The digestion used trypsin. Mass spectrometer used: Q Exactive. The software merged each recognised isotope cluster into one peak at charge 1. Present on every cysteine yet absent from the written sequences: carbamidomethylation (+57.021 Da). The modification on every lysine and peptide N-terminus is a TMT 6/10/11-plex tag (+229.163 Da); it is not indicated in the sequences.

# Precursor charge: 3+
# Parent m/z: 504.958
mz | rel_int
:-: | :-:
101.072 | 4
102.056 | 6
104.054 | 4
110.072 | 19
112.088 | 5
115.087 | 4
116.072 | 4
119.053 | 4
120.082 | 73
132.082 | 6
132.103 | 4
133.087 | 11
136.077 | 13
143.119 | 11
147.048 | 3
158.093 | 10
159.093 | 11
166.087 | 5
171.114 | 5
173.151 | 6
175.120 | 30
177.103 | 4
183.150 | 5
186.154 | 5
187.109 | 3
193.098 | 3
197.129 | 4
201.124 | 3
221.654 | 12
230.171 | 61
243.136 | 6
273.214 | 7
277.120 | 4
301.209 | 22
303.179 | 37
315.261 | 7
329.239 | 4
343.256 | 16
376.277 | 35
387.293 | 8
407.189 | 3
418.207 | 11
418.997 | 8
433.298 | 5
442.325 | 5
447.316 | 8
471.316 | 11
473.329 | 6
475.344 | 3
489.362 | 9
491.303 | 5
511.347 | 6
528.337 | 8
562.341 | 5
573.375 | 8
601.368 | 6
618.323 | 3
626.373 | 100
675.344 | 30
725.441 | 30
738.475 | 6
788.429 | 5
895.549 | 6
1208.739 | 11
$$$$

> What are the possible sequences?
APIDVLGLSN[+0.9840]GAR
Match probability: 99%

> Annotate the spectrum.
y1 +R (175.120) | y3 +GA (303.179) | y4 +N[+0.9840] (418.207) | y6 +LS (618.323) | y7 +G (675.344) | y8 +L (788.429) | b1 +A (301.209) | b3 +PI (511.347) | b4 +D (626.373) | b5 +V (725.441) | b7 +LG (895.549) | y1-NH3 (158.093) | a1 (273.214) | immonium R-NH3 (112.088) | intact tag (230.171)

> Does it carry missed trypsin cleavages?
Missed cleavages: none.

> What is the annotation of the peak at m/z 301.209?
Ion b1 is the peak at m/z 301.209: the first residue (A), charge 1+.